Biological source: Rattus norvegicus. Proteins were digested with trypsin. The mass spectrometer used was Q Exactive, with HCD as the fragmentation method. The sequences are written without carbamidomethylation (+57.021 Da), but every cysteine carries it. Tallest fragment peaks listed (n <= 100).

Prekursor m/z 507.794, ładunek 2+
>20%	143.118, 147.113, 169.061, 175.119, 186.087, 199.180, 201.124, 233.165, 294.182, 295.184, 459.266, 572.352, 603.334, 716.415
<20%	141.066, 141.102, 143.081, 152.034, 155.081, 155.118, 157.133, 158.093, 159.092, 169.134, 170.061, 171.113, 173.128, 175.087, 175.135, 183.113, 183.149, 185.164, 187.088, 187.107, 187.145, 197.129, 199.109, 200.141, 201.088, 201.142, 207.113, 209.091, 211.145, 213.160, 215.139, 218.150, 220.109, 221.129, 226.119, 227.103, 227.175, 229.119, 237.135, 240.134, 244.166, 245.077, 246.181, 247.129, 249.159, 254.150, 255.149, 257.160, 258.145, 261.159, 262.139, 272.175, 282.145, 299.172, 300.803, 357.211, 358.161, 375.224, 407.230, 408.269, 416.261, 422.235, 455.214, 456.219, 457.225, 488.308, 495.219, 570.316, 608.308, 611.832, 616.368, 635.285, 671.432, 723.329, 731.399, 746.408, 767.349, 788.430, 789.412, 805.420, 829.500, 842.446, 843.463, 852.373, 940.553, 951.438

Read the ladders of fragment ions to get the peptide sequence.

With a charge of 2+, the precursor at m/z 507.794 amounts to 1013.573 Da as a neutral molecule.

y ladder from the C-terminus, baseline water + proton = 19.018:
y1 147.113: +128.095 = K
y2 246.181: +99.068 = V
y3 375.224: +129.043 = E
y4 488.308: +113.084 = L/I
y5 603.334: +115.026 = a gap consistent with D
y6 716.415: +113.081 = L/I
y7 829.500: +113.085 = L/I
MH+ exceeds the last y ion by 185.08, corresponding to maybe A + N, or G + Q; order not shown

Series: b; read from: N-terminus; start: a proton (1.007):
b2 186.087: +185.080 = maybe A + N, or G + Q; order not shown
b3 299.172: +113.085 = L/I

From these steps alone: <gap 185.080>LL<gap 115.026>LEVK. L = Leu or Ile.

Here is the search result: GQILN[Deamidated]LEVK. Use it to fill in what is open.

185.080: GQ, 185.080 by calculation
115.026: N[Deamidated], 115.027 by calculation
Peptide mass: 1013.576 Da (calculated).

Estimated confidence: 99%
Annotation:
mz,ion
147.113,y_1
158.093,a_2
169.061,b_2-17
186.087,b_2
187.088,b_2 13C
246.181,y_2
282.145,b_3-17
299.172,b_3
357.211,y_3-18
358.161,N[Deamidated]LE internal
375.224,y_3
488.308,y_4
603.334,y_5
716.415,y_6
829.500,y_7